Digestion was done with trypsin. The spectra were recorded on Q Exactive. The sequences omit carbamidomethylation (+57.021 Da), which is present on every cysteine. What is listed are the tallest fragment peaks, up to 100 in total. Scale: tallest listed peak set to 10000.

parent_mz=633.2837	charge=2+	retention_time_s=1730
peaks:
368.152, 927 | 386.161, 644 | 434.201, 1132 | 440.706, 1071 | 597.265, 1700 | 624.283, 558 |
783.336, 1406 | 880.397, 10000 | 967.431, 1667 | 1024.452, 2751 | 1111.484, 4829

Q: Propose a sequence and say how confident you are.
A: GPSGSPWYGSDR - 0.99

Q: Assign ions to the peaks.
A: y(4) 434.20 | y(5) +Y 597.27 | y(7) +PW 880.40 | y(7)++ 440.71 | y(8) +S 967.43 | y(9) +G 1024.45 | y(10) +S 1111.48 | precursor-H2O++ 624.28

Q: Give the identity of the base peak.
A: Assignment for m/z 880.397: y(7), i.e. the last 7 residues (PWYGSDR), charge 1+.

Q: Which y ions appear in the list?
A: y4, y5, y7, y8, y9 and y10.